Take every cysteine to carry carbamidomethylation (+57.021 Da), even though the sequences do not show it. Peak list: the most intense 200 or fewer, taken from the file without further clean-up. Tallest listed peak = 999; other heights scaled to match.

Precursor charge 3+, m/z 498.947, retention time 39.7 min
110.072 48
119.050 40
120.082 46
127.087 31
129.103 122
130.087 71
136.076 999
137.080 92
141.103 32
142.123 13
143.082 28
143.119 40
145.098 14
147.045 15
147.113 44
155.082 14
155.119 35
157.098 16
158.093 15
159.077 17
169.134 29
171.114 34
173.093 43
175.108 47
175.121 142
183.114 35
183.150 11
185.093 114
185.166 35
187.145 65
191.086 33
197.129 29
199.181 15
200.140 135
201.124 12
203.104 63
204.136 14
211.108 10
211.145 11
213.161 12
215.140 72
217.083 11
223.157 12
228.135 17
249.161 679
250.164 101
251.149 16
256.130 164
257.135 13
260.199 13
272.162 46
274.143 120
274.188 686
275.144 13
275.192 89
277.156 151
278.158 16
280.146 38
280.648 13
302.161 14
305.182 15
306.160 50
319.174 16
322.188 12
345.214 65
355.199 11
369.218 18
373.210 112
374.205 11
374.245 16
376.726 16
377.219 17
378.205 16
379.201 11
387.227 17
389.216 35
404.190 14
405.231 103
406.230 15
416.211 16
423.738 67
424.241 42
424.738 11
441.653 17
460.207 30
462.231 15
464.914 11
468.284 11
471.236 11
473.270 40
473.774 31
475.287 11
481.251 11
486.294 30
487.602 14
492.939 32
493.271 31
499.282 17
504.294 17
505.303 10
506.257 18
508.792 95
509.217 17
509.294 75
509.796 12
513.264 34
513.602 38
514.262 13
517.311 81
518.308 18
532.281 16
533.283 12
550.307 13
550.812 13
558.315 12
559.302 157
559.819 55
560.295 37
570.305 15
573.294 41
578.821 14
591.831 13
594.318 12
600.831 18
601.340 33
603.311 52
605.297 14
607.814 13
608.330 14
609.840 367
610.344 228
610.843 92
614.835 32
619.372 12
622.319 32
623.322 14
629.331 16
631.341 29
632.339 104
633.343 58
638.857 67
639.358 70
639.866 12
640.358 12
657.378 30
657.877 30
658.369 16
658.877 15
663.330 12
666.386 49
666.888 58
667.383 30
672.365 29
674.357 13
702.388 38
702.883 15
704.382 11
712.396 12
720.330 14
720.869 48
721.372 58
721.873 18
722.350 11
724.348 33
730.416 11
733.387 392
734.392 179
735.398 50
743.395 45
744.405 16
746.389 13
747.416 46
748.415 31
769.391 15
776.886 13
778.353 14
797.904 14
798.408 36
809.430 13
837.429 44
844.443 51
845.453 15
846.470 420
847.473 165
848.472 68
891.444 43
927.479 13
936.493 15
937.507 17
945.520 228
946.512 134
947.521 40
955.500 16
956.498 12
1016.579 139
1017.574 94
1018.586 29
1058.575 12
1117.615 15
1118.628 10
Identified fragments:
175.12  y1 +R
274.19  y2 +V
389.22  y3 +D
517.31  y4 +K
632.34  y5 +N[+0.9840]
733.39  y6 +T
846.47  y7 +I
423.74  y7++
473.27  y8++ +V
1016.58  y9 +A
508.79  y9++
1117.62  y10 +T
609.84  y11++ +T
666.39  y12++ +L
277.16  b2 +YL
378.21  b3 +T
158.09  y1-NH3
550.31  y10-H2O++
600.83  y11-H2O++
657.38  y12-H2O++
532.28  b5-H2O
631.34  b6-H2O
249.16  a2
492.94  precursor-H2O+++
143.12  AV-CO internal
145.10  TA-CO internal
155.08  TA-H2O internal
171.11  AV internal
173.09  TA internal
175.11  TT-CO internal
185.09  TT-H2O internal
185.17  VI-CO internal
187.15  LT-CO internal
197.13  LT-H2O internal
203.10  TT internal
213.16  VI internal
215.14  LT internal
217.08  TN[+0.9840] internal
256.13  TTA-H2O internal
272.16  TAV internal
274.14  TTA internal
373.21  TTAV internal
387.23  LTTA internal
460.21  TN[+0.9840]KD internal
136.08  immonium Y
137.08  immonium Y 13C
250.16  a2 13C
257.14  TTA-H2O internal 13C
275.14  TTA internal 13C
275.19  y2 13C
278.16  b2 13C
424.24  y7++ 13C
424.74  y7++ 13C2
473.77  y8++ 13C
493.27  precursor-H2O+++ 13C
509.29  y9++ 13C
509.80  y9++ 13C2
550.81  y10-H2O++ 13C
610.34  y11++ 13C
610.84  y11++ 13C2
633.34  y5 13C
657.88  y12-H2O++ 13C
666.89  y12++ 13C
667.38  y12++ 13C2
734.39  y6 13C
735.40  y6 13C2
847.47  y7 13C
848.47  y7 13C2
1017.57  y9 13C
1018.59  y9 13C2
1118.63  y10 13C
Best match: YLTTAVITN[+0.9840]KDVR (very strong)
PTMs: deamidation on N9
Source protein: Eukaryotic translation initiation factor 3 subunit E (EIF3E, P60228)
Location: 256-268
Organism: Homo sapiens
Neutral mass: 1493.819 Da
Order not fixed by the main ion series: none

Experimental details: Sample organism: Homo sapiens. The sample was digested using trypsin. Tandem mass spectra were obtained by HCD.